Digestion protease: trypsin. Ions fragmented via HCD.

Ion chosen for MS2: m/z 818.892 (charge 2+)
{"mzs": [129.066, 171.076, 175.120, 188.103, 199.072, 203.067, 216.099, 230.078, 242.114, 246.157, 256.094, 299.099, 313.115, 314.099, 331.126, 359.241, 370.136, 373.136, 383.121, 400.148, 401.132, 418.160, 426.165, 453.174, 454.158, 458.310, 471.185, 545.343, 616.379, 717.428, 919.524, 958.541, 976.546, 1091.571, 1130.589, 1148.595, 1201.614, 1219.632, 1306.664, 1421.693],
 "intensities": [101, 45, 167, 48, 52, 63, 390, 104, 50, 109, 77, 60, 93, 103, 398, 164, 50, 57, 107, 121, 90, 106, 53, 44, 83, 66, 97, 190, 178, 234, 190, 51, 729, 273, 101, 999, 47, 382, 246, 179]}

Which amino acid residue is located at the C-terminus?
Arginine (R).

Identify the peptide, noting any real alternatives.
1. TNDSAGDGTTTASVLAR - 0.99

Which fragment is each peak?
175.120	y1 +R
246.157	y2 +A
359.241	y3 +L
458.310	y4 +V
545.343	y5 +S
616.379	y6 +A
717.428	y7 +T
919.524	y9 +TT
976.546	y10 +G
1091.571	y11 +D
1148.595	y12 +G
1219.632	y13 +A
1306.664	y14 +S
1421.693	y15 +D
216.099	b2 +TN
331.126	b3 +D
418.160	b4 +S
958.541	y10-H2O
1130.589	y12-H2O
1201.614	y13-H2O
199.072	b2-NH3
313.115	b3-H2O
314.099	b3-NH3
400.148	b4-H2O
401.132	b4-NH3
471.185	b5-H2O
188.103	a2
129.066	internal-AG
203.067	internal-DS
230.078	internal-ND

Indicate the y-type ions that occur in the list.
y1, y2, y3, y4, y5, y6, y7, y9, y10, y11, y12, y13, y14 and y15.